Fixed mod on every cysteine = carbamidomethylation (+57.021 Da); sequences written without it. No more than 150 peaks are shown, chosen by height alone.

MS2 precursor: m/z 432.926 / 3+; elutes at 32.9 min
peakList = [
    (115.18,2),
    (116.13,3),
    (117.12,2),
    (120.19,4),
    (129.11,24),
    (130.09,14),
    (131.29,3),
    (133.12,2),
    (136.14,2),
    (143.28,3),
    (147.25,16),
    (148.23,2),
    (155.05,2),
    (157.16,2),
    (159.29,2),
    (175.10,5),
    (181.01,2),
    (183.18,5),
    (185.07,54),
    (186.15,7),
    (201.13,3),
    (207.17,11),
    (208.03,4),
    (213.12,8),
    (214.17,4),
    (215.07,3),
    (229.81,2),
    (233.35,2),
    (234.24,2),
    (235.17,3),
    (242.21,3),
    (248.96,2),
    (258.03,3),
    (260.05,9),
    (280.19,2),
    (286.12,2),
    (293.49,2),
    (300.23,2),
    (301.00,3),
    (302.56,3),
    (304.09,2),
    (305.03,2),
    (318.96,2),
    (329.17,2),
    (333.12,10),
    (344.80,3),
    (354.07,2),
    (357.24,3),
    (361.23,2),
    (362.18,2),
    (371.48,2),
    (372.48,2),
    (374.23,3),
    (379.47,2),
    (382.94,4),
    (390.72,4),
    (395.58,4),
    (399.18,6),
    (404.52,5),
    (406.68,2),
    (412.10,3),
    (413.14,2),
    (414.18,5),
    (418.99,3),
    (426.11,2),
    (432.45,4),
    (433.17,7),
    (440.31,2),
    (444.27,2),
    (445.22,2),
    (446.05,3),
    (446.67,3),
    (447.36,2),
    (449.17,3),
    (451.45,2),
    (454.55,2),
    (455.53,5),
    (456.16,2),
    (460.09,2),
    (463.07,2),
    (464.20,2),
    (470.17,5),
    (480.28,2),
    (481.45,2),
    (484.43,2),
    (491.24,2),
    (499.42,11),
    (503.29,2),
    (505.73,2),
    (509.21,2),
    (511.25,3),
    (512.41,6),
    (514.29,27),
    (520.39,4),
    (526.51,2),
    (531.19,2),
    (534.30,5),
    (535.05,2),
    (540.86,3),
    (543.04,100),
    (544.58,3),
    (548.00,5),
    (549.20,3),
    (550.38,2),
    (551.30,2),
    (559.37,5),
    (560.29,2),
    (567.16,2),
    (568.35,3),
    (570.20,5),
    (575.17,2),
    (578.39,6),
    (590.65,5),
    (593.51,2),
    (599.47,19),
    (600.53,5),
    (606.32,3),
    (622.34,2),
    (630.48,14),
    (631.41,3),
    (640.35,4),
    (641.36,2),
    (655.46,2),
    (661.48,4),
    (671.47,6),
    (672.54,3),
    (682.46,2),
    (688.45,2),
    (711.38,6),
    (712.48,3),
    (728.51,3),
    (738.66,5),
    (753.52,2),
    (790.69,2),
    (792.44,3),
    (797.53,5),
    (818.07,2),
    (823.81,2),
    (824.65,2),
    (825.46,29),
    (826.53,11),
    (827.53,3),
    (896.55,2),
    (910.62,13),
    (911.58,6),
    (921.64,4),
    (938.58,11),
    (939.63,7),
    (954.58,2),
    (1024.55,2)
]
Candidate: VISGIRPEANLK 99%
Formula: C57H101N17O17; Cleavages seen: 7 of 11; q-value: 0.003; Neutral mass: 1295.756 Da
Assigned peaks: y1 (147.25) | y2 (260.05) | y3 (374.23) | y6 (671.47) | y9++ (499.42) | y10++ (543.04) | y11++ (599.47) | b2 (213.12) | y1-H2O (129.11) | a2 (185.07) | y6 M+1 (672.54)

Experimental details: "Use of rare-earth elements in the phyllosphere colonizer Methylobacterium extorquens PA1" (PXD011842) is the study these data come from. The sample material stems from Methylorubrum extorquens PA1. Recorded for this sample: strain: PA1; material: bacterial cells. The proteins were cleaved with trypsin. Instrument = Orbitrap Fusion; fragmentation = HCD. Fragment m/z values are accurate only to about 0.5.